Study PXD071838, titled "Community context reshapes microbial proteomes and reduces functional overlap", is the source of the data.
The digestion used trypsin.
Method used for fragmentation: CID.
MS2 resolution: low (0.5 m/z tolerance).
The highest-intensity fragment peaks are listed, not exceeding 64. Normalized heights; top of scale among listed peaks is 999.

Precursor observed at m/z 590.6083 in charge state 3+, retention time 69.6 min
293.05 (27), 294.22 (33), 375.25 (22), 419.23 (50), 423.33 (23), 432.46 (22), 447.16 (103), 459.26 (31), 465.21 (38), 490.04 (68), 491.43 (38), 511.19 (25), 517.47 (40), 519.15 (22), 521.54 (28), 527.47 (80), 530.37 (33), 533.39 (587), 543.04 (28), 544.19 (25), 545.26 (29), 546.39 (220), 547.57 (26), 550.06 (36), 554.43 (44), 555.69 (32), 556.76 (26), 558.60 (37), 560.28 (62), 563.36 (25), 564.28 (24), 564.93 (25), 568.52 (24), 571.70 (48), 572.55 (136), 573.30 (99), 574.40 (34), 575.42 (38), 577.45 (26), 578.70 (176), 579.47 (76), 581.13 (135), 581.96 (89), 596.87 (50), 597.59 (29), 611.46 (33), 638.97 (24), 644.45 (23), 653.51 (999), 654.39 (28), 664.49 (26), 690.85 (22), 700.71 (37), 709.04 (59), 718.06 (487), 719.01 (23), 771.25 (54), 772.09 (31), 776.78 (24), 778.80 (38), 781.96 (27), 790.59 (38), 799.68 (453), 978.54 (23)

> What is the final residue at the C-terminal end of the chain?
R, that is, arginine.

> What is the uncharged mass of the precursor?
Mass (neutral) 1768.803 Da, computed as (m/z − 1.00728) × 3.

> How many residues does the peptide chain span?
15 residues.

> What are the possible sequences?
{"GDYELTLDEFGAFHR": 0.99}

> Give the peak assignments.
ion	m/z
b4-H2O	447.16
y3	459.26
b4	465.21
y4	530.37
y13+++	533.39
y9++	546.39
y11++	653.51
y12++	718.06
y13++	799.68
y8	978.54